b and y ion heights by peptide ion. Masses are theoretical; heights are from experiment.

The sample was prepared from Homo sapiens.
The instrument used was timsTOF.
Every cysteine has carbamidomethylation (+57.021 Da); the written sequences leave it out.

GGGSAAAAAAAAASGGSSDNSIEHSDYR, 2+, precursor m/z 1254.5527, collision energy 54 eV
	338.182 <60> <y2>
	543.252 <100> <b8>
	614.289 <56> <b9>
	685.326 <31> <b10>
	756.363 <30> <b11>
	827.401 <60> <b12>
	1099.513 <41> <b16>
	1120.502 <37> <y9>
	1186.545 <79> <b17>
	1610.668 <51> <y15>
	1681.705 <34> <y16>

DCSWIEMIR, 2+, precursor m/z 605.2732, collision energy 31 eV
	276.065 <79> <b2>
	419.243 <62> <y3>
	548.286 <100> <y4>
	661.370 <49> <y5>
	662.260 <48> <b5>
	847.449 <86> <y6>
	934.482 <95> <y7>
	1094.512 <34> <y8>

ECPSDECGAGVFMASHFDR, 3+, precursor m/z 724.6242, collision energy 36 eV
	290.081 <11> <b2>
	290.146 <10> <y2>
	331.156 <16> <y5^2>
	366.675 <15> <y6^2>
	432.195 <19> <y7^2>
	437.214 <23> <y3>
	505.729 <24> <y8^2>
	555.263 <11> <y9^2>
	574.273 <36> <y4>
	583.774 <16> <y10^2>
	589.192 <11> <b5>
	619.293 <19> <y11^2>
	647.803 <20> <y12^2>
	661.305 <34> <y5>
	718.235 <3> <b6>
	727.819 <11> <y13^2>
	732.342 <16> <y6>
	792.340 <14> <y14^2>
	849.854 <14> <y15^2>
	863.383 <19> <y7>
	878.266 <6> <b7>
	893.370 <13> <y16^2>
	935.287 <5> <b8>
	941.863 <11> <b17^2>
	941.896 <100> <y17^2>
	1006.324 <7> <b9>
	1010.451 <33> <y8>
	1063.346 <5> <b10>
	1109.520 <5> <y9>
	1162.414 <10> <b11>
	1166.541 <5> <y10>
	1237.578 <9> <y11>
	1294.600 <8> <y12>
	1454.630 <13> <y13>

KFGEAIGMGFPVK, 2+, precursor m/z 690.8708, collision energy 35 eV
	276.171 <64> <b2>
	343.234 <65> <y3>
	462.235 <72> <b4>
	533.272 <45> <b5>
	547.324 <100> <y5>
	646.356 <46> <b6>
	678.364 <37> <y6>
	703.377 <32> <b7>
	735.386 <61> <y7>
	834.418 <57> <b8>
	848.470 <61> <y8>
	891.439 <40> <b9>
	919.507 <50> <y9>
	1038.508 <40> <b10>
	1048.550 <26> <y10>
	1105.571 <97> <y11>
	1234.629 <23> <b12>
	1252.639 <28> <y12>

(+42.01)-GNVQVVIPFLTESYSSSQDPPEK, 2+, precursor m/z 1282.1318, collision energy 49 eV
	313.151 <63> <b3>
	441.209 <60> <b4>
	470.261 <50> <y4>
	540.278 <76> <b5>
	585.288 <40> <y5>
	639.346 <28> <b6>
	752.430 <100> <b7>
	974.443 <18> <y9>
	1137.506 <25> <y10>
	1224.538 <39> <y11>
	1454.628 <39> <y13>

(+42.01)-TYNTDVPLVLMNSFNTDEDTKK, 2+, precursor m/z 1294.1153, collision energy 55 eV
	491.282 <100> <y4>
	522.219 <84> <b4>
	637.246 <46> <b5>
	736.315 <97> <b6>
	833.368 <48> <b7>
	946.452 <60> <b8>
	950.443 <54> <y8>
	1045.520 <74> <b9>
	1097.511 <35> <y9>
	1158.604 <76> <b10>
	1298.586 <47> <y11>
	1429.626 <40> <y12>
	1542.710 <72> <y13>

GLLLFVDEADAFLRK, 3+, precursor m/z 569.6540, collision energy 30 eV
	284.197 <65> <b3>
	303.214 <32> <y2>
	397.281 <30> <b4>
	416.298 <35> <y3>
	532.772 <54> <y9^2>
	563.366 <43> <y4>
	582.306 <60> <y10^2>
	634.404 <56> <y5>
	655.841 <100> <y11^2>
	712.383 <56> <y12^2>
	749.430 <30> <y6>
	820.468 <67> <y7>
	825.467 <24> <y14^2>
	949.510 <42> <y8>
	1064.537 <28> <y9>
	1163.605 <45> <y10>

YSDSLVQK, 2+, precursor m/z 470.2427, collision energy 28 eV
	251.103 <13> <b2>
	275.171 <28> <y2>
	366.130 <16> <b3>
	374.240 <13> <y3>
	453.162 <16> <b4>
	487.324 <23> <y4>
	566.246 <12> <b5>
	574.356 <53> <y5>
	665.314 <8> <b6>
	689.383 <43> <y6>
	776.415 <100> <y7>

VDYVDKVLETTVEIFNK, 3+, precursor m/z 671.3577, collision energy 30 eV
	378.166 <43> <b3>
	408.224 <31> <y3>
	425.737 <63> <y7^2>
	477.234 <32> <b4>
	521.308 <36> <y4>
	650.351 <76> <y5>
	746.383 <49> <b13^2>
	749.419 <42> <y6>
	768.419 <100> <y13^2>
	817.954 <50> <y14^2>
	819.425 <18> <b7>
	850.467 <22> <y7>
	876.459 <24> <b15^2>
	899.485 <45> <y15^2>
	932.509 <27> <b8>
	933.480 <28> <b16^2>
	951.515 <29> <y8>
	956.999 <71> <y16^2>
	1061.551 <18> <b9>
	1080.557 <36> <y9>

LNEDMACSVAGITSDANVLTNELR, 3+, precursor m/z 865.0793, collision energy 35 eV
	288.203 <26> <y2>
	417.246 <30> <y3>
	472.204 <29> <b4>
	531.289 <47> <y4>
	572.801 <40> <y10^2>
	603.244 <21> <b5>
	616.318 <27> <y11^2>
	632.336 <63> <y5>
	666.841 <26> <y12^2>
	674.281 <39> <b6>
	745.420 <90> <y6>
	751.894 <100> <y14^2>
	787.413 <20> <y15^2>
	834.312 <13> <b7>
	836.947 <39> <y16^2>
	844.489 <34> <y7>
	880.463 <70> <y17^2>
	921.344 <19> <b8>
	958.532 <15> <y8>
	1020.412 <26> <b9>
	1029.569 <22> <y9>
	1091.450 <37> <b10>
	1144.596 <60> <y10>
	1148.471 <19> <b11>
	1183.552 <35> <y22^2>
	1231.628 <33> <y11>
	1261.555 <17> <b12>
	1332.675 <20> <y12>

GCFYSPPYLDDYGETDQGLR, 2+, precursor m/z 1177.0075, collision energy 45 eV
	365.128 <64> <b3>
	528.191 <60> <b4>
	615.223 <100> <b5>
	689.358 <60> <y6>
	809.329 <29> <b7>
	818.400 <56> <y7>
	875.422 <38> <y8>